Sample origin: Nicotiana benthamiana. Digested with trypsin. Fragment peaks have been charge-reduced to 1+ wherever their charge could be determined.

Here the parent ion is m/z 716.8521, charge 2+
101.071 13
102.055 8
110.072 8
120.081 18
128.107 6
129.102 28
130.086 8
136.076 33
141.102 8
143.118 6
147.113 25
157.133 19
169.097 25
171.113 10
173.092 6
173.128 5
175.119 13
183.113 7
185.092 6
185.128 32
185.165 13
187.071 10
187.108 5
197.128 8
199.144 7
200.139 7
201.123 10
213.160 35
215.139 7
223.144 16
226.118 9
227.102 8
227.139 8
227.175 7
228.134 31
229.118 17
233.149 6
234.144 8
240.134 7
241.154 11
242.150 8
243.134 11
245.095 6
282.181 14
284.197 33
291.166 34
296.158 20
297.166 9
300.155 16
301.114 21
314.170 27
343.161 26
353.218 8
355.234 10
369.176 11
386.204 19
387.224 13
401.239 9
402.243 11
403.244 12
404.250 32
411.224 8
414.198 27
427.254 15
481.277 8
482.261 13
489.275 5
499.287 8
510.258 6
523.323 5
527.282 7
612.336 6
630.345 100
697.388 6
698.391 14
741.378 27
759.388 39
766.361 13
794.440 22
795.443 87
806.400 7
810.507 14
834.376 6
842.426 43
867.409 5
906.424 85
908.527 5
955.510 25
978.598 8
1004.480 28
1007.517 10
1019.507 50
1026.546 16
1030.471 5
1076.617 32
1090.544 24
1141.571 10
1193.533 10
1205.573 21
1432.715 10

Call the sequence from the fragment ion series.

Taking the precursor at m/z 716.8521 with its charge of 2+, we get a neutral mass of 1431.690 Da.

y ions, from the C-terminus, starting at water plus a proton (19.018):
y1 147.113: +128.095 = K
y2 234.144: +87.031 = S
y3 291.166: +57.022 = G
y4 404.250: +113.084 = L/I
y6 630.345: +226.095 = a gap that fits E + P (order open)
y7 759.388: +129.043 = E
y8 906.424: +147.036 = M(+15.99)
y9 1019.507: +113.083 = L/I
y10 1090.544: +71.037 = A
y11 1205.573: +115.029 = D
Last y ion to whole peptide (MH+): 227.12 = a gap that fits A + R, or L/I + N, or Q + V (order open)

We read the b series from the N-terminus, starting from a proton (1.007):
b 228.134: +227.127 = a gap that fits A + R, or L/I + N, or Q + V (order open)
b 343.161: +115.027 = D
b 414.198: +71.037 = A
b 527.282: +113.084 = L/I

These singly charged ions give only part of the sequence: {227.127}DALM(ox)E{226.095}LGSK. Read L as L or I.

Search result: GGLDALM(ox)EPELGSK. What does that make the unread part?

227.127: GGL, 227.127 by calculation
226.095: PE, 226.095 by calculation
The peptide's calculated mass is 1431.692 Da.

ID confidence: almost certain
Marked peaks: 630.345 y6, 906.424 y8, 1019.507 y9, 842.426 y8-CH4SO, 759.388 y7, 291.166 y3, 404.250 y4, 228.134 b3, 129.102 y1-H2O, 741.378 y7-H2O, 414.198 b5, 343.161 b4, 955.510 y9-CH4SO, 147.113 y1, 1090.544 y10, 1205.573 y11, 386.204 a5, 1026.546 y10-CH4SO, 300.155 LDA internal, 387.224 y4-NH3, 1141.571 y11-CH4SO, 234.144 y2, 102.055 E immonium, 130.086 y1-NH3, 499.287 a6, 200.139 a3, 527.282 b6, 612.336 y6-H2O, 510.258 y9²⁺